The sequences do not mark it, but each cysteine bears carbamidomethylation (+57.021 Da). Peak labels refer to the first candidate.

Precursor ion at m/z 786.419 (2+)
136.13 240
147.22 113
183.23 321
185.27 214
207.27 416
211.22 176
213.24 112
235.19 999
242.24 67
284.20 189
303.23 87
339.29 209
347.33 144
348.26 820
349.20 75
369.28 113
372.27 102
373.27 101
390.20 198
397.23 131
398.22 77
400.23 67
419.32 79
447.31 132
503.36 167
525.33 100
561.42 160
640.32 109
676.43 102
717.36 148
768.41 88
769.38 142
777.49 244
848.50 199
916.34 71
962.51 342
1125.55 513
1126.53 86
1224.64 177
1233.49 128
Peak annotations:
147.22: y_1
347.33: y_3
561.42: y_5
676.43: y_6
848.50: y_8
962.51: y_9
1125.55: y_10
1224.64: y_11
235.19: b_2
348.26: b_3
447.31: b_4
207.27: a_2
419.32: a_4
136.13: Imm-Y
1126.53: y_10 13C
Proposed sequence: AYLVYNATDTLTVK
Reliability: 0.99
Molecular formula: C72H114N16O23 | Bond coverage: 9 of 13 | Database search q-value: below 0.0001 | Measured neutral mass: 1570.823 Da

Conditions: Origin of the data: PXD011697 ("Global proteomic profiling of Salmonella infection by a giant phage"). Recorded for this sample: organism: Salmonella enterica serovar Typhimurium; material: cells; medium: M9CA medium with glucose. Protein digestion was performed with trypsin. Instrument | Orbitrap Fusion Lumos. Fragment m/z values are accurate only to about 0.5.